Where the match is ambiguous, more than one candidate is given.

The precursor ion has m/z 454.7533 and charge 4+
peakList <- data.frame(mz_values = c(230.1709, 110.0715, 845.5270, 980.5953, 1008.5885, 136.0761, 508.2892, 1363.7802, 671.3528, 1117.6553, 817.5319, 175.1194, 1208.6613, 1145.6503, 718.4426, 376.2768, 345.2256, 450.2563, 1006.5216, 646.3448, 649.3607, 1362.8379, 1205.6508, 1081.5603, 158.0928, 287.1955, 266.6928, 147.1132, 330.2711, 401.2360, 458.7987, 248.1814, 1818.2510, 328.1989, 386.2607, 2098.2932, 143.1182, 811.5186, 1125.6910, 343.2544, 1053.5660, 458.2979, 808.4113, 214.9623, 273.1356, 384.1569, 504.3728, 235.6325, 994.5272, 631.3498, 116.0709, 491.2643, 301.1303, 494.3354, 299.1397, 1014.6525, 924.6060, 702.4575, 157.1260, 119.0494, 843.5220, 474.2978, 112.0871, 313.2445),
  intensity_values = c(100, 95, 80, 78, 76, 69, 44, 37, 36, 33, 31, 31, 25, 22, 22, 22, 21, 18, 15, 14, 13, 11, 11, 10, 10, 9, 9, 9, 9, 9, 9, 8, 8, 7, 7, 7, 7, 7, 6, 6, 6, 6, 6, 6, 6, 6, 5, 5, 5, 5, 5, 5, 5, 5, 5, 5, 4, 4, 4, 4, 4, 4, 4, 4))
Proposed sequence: (tmt)-GNSK(tmt)YHYYGIR [50%] / (tmt)-GNSK(tmt)YHYYGLR [50%]
I/L variants: identical fragment masses.
Observed mass: 1814.984 Da
Matched peaks (best match): 230.1709 = cleaved tag, 110.0715 = H immonium, 845.5270 = b4, 980.5953 = a5, 1008.5885 = b5, 136.0761 = Y immonium, 508.2892 = y4, 671.3528 = y5, 1117.6553 = a6, 817.5319 = a4, 175.1194 = y1, 1145.6503 = b6, 345.2256 = y3, 450.2563 = precursor-H2O^4, 646.3448 = b7-NH3^2, 158.0928 = y1-NH3, 287.1955 = b1, 401.2360 = b2, 328.1989 = y3-NH3, 808.4113 = y6, 273.1356 = internal YH-CO, 384.1569 = internal YYG, 491.2643 = b8^3, 301.1303 = internal YH, 112.0871 = R-NH3 immonium

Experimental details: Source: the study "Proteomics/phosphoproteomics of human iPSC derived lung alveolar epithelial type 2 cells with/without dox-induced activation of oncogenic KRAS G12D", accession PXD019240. Sample from Homo sapiens. Sample conditions: strain: iPSC line with NKX2-1 GFP and SFTPC tdTomato reporters; material: iPSC-derived alveolar epithelial type 2 cells; genotype: doxycycline-inducible KRAS G12D in AAVS1; extract: whole proteome; tmt mix: doxycycline vs vehicle. Digest: trypsin. Instrument of acquisition: Q Exactive HF-X. Where isotope peaks gave a fragment's charge, it was converted to its singly charged m/z.